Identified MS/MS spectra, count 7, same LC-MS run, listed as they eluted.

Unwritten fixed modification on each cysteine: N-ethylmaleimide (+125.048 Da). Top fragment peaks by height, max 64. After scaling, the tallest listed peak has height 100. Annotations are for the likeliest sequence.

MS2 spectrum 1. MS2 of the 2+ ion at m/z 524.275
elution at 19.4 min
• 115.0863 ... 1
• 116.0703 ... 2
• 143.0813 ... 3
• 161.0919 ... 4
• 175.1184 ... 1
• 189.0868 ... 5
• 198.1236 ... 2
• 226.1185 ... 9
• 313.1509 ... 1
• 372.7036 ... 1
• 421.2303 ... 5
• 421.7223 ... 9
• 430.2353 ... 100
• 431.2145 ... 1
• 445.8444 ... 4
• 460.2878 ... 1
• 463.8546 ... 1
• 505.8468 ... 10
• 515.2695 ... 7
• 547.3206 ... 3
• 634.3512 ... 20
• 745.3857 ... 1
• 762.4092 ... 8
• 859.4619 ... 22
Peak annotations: y1 +R = 175.1184, y4 +ATL = 460.2878, y5 +S = 547.3206, y6 +S = 634.3512, y7 +Q = 762.4092, y8 +P = 859.4619, y8²⁺ = 430.2353, b2 +ST = 189.0868, y7-NH3 = 745.3857, y7-H2O²⁺ = 372.7036, y8-H2O²⁺ = 421.2303, y8-NH3²⁺ = 421.7223, a2 = 161.0919, precursor-H2O²⁺ = 515.2695, internal PQ-CO = 198.1236, internal PQ = 226.1185, internal PQS = 313.1509
ID: STPQSSATLR (99%)
Order not fixed by the main ion series: S1-T2, A7-L9

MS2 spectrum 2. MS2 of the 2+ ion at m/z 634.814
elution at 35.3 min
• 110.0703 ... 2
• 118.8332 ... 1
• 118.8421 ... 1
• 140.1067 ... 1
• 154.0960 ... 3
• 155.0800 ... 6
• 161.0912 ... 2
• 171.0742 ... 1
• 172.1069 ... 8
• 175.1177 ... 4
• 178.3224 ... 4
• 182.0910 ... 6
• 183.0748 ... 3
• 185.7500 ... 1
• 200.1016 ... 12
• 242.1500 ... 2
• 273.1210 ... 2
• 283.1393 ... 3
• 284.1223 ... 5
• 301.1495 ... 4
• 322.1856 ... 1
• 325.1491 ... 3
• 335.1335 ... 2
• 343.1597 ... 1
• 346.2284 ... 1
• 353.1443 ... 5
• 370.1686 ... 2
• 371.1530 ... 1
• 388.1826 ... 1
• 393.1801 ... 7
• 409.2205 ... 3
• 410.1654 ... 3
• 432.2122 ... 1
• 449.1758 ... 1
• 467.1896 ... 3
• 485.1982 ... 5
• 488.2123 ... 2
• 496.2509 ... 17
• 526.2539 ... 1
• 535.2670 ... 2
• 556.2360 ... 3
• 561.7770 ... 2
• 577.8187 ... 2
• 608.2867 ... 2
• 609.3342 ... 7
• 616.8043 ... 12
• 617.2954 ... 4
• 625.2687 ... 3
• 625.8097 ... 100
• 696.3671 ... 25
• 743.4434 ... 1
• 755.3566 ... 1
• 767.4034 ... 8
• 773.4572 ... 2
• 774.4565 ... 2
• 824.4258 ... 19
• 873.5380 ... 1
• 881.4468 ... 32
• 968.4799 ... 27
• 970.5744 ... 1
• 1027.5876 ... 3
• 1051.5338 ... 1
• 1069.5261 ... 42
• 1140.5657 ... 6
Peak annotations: y1 +R = 175.1177, y2 +F = 322.1856, y3 +S = 409.2205, y4 +S = 496.2509, y5 +I = 609.3342, y6 +S = 696.3671, y7 +A = 767.4034, y8 +G = 824.4258, y9 +G = 881.4468, y10 +S = 968.4799, y11 +T = 1069.5261, y11²⁺ = 535.2670, y12 +A = 1140.5657, b2 +QA = 200.1016, b3 +T = 301.1495, b4 +S = 388.1826, y12-H2O²⁺ = 561.7770, b2-H2O = 182.0910, b2-NH3 = 183.0748, b3-H2O = 283.1393, b3-NH3 = 284.1223, b4-H2O = 370.1686, b4-NH3 = 371.1530, b6-NH3 = 485.1982, b7-NH3 = 556.2360, a2 = 172.1069, precursor-H2O²⁺ = 625.8097, internal SGGA = 273.1210
ID: QATSGGASISSFR (99%)
Order not fixed by the main ion series: none

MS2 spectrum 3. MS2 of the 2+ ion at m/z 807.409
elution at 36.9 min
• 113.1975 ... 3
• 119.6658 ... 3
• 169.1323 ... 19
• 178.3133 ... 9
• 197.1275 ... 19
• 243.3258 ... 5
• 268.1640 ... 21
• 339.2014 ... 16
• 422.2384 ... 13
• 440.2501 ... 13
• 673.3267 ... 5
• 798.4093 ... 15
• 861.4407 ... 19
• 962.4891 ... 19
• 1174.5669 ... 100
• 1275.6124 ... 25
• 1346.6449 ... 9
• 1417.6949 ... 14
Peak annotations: y9 = 861.4407, y10 +T = 962.4891, y12 +PD = 1174.5669, y13 +T = 1275.6124, y14 +A = 1346.6449, y15 +A = 1417.6949, b2 +PV = 197.1275, b3 +A = 268.1640, b4 +A = 339.2014, b5 +T = 440.2501, b5-H2O = 422.2384, a2 = 169.1323, precursor-H2O²⁺ = 798.4093
ID: PVAATPDTPSGSSLSAR (90%)
Order not fixed by the main ion series: P1-V2, P6-D7, P9-R17

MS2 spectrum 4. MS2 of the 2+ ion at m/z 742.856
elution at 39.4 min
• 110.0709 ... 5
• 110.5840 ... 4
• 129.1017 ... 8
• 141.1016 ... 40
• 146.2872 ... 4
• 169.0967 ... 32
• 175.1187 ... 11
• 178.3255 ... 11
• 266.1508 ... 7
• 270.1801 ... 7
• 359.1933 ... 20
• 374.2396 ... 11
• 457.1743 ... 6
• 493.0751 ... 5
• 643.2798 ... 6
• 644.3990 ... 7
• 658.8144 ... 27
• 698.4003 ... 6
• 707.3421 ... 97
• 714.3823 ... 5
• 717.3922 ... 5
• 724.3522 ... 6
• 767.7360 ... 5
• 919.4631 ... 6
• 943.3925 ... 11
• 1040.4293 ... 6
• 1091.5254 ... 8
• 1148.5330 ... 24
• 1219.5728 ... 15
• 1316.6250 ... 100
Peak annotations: y4 = 374.2396, y7 +EVD = 717.3922, y9 +AM = 919.4631, y12 +GGD = 1148.5330, y13 +A = 1219.5728, y14 +P = 1316.6250, y14²⁺ = 658.8144, y15²⁺ +P = 707.3421, b2 +AP = 169.0967, b3 +P = 266.1508, y1-H2O = 129.1017, a2 = 141.1016
ID: APPAGGDAMEVDGAVK (90%)
Order not fixed by the main ion series: G5-D7, A8-M9, E10-D12, G13-K16

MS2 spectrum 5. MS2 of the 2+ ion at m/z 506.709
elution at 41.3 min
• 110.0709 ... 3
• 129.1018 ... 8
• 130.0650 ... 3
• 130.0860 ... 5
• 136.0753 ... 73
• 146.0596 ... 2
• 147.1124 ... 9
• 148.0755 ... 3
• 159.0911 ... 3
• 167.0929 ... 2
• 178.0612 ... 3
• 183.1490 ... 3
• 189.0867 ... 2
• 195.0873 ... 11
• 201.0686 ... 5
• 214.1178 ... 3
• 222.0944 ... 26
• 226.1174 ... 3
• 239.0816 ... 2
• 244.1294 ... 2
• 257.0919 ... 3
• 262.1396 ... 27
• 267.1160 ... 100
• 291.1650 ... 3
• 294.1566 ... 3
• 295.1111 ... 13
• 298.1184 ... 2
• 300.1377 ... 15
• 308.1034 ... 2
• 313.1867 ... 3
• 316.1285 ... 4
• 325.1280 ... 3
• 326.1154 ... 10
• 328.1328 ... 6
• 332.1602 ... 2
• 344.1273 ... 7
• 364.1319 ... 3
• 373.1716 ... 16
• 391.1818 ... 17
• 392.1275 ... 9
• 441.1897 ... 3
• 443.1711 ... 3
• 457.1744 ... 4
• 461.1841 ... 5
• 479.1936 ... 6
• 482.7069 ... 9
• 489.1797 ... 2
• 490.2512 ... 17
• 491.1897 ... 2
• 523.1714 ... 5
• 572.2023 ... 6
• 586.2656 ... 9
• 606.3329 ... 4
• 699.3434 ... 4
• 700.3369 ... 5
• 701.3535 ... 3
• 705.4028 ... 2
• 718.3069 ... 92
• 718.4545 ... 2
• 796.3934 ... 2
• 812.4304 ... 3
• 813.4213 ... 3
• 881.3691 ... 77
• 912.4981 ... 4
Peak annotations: y1 +K = 147.1124, y2 +D = 262.1396, y3 +E = 391.1818, y4 +V = 490.2512, y5 +C = 718.3069, y6 +Y = 881.3691, y6²⁺ = 441.1897, b2 +MY = 295.1111, b3 +C = 523.1714, y1-H2O = 129.1018, y1-NH3 = 130.0860, y2-H2O = 244.1294, y3-H2O = 373.1716, a2 = 267.1160, internal CV-CO = 300.1377, internal CV = 328.1328, internal YC-CO = 364.1319, internal YC = 392.1275, internal CVE = 457.1744, internal CVED = 572.2023, Imm-Y = 136.0753
ID: MYCVEDK (99%)
Order not fixed by the main ion series: none
Apparently also in the isolation window: GHVNVVVIGHVDSGK [z=3] - b2 = 195.0873, y3 = 291.1650, b3 = 294.1566, b6 = 606.3329, y7 = 699.3434, b7 = 705.4028, y8 = 812.4304

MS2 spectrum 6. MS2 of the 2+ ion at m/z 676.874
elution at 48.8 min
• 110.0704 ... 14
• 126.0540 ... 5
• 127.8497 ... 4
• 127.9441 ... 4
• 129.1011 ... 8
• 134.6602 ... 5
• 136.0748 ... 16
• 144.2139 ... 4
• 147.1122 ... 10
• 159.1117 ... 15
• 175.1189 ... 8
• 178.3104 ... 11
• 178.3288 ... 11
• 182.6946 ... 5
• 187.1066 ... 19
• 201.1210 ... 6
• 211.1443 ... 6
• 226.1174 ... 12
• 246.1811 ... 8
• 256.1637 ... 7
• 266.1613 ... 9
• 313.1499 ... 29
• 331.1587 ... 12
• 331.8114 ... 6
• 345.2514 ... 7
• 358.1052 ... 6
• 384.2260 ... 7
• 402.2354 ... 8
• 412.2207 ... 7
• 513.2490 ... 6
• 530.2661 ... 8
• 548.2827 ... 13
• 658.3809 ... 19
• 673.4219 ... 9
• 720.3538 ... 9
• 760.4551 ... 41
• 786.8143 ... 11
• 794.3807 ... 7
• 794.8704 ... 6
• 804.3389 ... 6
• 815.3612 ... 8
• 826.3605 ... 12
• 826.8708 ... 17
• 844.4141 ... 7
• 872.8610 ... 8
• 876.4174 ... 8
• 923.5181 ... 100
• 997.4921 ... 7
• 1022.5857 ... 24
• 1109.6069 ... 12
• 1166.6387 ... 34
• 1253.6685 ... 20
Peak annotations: y1 +K = 147.1122, y2 +V = 246.1811, y3 +V = 345.2514, y6 +TNL = 673.4219, y7 +S = 760.4551, y8 +Y = 923.5181, y9 +V = 1022.5857, y10 +S = 1109.6069, y11 +G = 1166.6387, y12 +S = 1253.6685, b2 +VS = 187.1066, b4 +GS = 331.1587, y1-H2O = 129.1011, b3-H2O = 226.1174, b4-H2O = 313.1499, b5-H2O = 412.2207, a2 = 159.1117, Imm-Y = 136.0748
ID: VSGSVYSTNLVVK (99%)
Order not fixed by the main ion series: T8-L10

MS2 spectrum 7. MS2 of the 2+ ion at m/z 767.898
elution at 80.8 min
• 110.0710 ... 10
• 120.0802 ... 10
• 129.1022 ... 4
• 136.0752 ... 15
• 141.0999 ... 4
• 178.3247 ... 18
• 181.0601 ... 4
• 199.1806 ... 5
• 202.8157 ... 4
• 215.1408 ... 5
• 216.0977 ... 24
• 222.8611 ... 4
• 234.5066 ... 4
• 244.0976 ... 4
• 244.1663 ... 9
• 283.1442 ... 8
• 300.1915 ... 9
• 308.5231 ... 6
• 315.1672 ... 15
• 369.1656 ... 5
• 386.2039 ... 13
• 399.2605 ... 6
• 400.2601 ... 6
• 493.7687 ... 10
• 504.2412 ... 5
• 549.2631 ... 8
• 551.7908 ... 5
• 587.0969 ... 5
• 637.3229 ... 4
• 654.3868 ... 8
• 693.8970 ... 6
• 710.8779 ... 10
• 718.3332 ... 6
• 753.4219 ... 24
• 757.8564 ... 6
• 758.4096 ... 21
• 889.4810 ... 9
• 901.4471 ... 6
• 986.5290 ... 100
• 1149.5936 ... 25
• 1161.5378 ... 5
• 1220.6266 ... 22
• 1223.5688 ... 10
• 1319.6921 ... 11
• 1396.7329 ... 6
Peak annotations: y7 = 889.4810, y8 +P = 986.5290, y8²⁺ = 493.7687, y9 +Y = 1149.5936, y10 +A = 1220.6266, y11 +V = 1319.6921, b2 +SQ = 216.0977, b3 +V = 315.1672, b4 +A = 386.2039, b5 +Y = 549.2631, Imm-F = 120.0802, Imm-Y = 136.0752
ID: SQVAYPPIFDELR (90%)
Order not fixed by the main ion series: S1-Q2, P7-R13

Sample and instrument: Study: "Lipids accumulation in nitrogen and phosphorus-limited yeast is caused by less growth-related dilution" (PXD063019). The study covers Yarrowia lipolytica and Rhodotorula toruloides. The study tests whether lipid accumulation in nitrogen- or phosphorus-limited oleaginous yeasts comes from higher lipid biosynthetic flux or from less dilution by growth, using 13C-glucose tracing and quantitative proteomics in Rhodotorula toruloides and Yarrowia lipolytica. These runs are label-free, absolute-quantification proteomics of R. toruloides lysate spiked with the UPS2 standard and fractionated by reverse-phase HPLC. Sample details: strain: IFO0880; material: cells; method: label-free data-dependent acquisition, Orbitrap Fusion Lumos. Proteolysis: trypsin. Peptides were fragmented with HCD.